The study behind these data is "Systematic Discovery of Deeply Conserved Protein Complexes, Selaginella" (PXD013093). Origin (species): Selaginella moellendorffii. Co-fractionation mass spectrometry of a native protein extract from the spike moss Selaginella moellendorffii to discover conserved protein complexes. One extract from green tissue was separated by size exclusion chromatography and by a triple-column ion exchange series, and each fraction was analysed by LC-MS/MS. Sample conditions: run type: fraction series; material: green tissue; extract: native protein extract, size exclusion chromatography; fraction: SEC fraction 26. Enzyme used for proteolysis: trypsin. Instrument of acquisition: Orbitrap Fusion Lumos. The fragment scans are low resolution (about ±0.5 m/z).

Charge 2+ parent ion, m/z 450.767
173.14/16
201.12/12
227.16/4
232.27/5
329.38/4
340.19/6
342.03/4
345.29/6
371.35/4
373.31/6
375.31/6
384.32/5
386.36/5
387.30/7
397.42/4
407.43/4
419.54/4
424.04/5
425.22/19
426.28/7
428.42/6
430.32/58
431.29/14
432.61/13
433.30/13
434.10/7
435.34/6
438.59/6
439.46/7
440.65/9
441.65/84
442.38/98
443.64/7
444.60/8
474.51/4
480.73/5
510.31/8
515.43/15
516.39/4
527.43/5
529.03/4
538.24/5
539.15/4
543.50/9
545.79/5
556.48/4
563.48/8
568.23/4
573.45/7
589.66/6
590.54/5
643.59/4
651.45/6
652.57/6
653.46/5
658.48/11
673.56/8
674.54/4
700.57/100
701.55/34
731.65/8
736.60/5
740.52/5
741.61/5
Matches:
  TVGQGLIGR [0.98]
Intensity explained: 41%; Cleavages seen: 5 of 8
Ions assigned:
y2	232.27
y3	345.29
y5	515.43
y6	643.59
y7	700.57
b2	201.12
b4	386.36
b6	556.48
b5-H2O	425.22
b7-H2O	651.45
a2	173.14
prec-H2O(2+)	441.65
y5 iso1	516.39
y7 iso1	701.55